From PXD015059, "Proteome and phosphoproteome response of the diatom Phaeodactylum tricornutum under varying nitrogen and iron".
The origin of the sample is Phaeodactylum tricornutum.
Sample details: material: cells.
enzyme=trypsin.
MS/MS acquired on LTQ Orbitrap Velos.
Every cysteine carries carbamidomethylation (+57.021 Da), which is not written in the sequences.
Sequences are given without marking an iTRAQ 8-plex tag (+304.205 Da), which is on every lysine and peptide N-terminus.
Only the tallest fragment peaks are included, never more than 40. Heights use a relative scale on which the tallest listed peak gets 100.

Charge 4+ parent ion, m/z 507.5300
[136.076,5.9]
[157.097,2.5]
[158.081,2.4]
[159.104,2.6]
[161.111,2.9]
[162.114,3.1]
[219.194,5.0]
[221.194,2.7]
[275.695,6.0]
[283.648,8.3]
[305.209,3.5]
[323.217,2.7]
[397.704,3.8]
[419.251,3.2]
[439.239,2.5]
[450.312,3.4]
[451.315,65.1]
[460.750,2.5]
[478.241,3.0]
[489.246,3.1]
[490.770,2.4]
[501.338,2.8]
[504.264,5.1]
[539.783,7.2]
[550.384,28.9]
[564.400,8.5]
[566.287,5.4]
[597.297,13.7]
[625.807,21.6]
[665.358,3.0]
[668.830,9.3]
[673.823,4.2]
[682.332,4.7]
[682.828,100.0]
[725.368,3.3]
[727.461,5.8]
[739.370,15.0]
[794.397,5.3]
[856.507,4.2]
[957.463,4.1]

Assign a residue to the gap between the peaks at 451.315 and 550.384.
Between the peaks lies a gap of 99.069, matching valine (V), for which the residue mass is 99.068.

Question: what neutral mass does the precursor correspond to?
The expression (m/z − 1.00728) × 4 evaluates to 2026.091 Da.

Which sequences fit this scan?
RCGELSADGNIVK
P(correct): 0.90
Lower-ranked matches: none in contention

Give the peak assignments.
y2^2+: 275.695
whole tag: 305.209
y1: 451.315
b5^2+: 460.750
b6^2+: 504.264
b7^2+: 539.783
y2: 550.384
b8^2+: 597.297
b9^2+: 625.807
b10-18^2+: 673.823
b10^2+: 682.828
b11^2+: 739.370

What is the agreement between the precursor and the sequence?
By calculation the m/z is 507.5345, which means an error of -9.0 ppm.

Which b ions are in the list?
b5, b6, b7, b8, b9, b10 and b11.

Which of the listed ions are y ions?
y1 and y2.

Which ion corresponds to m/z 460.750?
Ion b5^2+ is the peak at m/z 460.750: the first 5 residues (RCGEL), charge 2+.